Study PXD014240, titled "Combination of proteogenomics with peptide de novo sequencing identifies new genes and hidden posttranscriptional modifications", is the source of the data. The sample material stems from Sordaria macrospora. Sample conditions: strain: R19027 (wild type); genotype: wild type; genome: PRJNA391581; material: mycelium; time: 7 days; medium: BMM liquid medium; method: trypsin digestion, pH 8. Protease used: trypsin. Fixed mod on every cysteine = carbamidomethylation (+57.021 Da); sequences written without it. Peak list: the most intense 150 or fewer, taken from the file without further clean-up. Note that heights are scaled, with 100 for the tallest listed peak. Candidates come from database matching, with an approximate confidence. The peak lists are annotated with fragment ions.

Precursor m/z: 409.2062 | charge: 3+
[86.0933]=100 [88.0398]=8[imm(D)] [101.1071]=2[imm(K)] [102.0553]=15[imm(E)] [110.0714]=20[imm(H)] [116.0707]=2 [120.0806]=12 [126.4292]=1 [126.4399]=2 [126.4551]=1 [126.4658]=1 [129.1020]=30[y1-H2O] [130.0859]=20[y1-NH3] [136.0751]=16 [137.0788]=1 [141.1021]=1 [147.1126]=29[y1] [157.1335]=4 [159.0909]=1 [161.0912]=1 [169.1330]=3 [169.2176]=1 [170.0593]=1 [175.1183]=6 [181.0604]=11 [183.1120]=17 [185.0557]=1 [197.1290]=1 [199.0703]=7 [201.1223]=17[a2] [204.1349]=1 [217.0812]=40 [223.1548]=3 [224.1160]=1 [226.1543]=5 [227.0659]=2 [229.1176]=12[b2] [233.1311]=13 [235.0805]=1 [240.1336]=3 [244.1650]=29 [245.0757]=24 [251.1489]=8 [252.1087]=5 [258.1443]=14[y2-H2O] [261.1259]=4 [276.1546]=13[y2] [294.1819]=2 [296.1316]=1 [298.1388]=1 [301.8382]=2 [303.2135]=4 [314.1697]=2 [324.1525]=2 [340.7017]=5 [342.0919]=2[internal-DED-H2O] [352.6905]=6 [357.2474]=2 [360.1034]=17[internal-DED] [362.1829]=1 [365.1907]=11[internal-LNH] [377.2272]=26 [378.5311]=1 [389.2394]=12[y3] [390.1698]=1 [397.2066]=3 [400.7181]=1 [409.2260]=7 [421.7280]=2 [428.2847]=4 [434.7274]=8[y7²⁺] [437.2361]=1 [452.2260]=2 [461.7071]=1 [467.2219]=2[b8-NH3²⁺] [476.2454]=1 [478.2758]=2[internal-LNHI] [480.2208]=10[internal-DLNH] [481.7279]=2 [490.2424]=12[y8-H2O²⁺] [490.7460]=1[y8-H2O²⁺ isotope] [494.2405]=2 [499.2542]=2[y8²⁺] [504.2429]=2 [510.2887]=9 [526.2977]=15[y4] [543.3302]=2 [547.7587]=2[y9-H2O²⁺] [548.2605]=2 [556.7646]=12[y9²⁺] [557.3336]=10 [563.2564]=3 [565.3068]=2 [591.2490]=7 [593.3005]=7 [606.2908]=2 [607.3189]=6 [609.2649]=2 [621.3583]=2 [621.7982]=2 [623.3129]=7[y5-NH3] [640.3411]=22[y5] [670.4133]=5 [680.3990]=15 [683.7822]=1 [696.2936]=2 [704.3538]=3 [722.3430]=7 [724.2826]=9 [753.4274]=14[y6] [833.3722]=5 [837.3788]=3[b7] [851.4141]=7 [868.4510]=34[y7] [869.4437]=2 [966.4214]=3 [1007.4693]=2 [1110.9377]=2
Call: LDEDLNHIEK, confident
Mods: none
Formula: C52H84N14O20
Explained intensity: 41%
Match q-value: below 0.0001
Source protein: Sorting nexin-4 (SMACR_02936, A0A8S8ZZN3)
Organism: Sordaria macrospora
Observed mass: 1224.597 Da
Order not fixed by the main ion series: none
Probable co-eluting peptide: M(ox)LEALPK [z=2] - y2 244.1650, b2 261.1259, y3 357.2474, b3 390.1698, y4 428.2847, y6 670.4133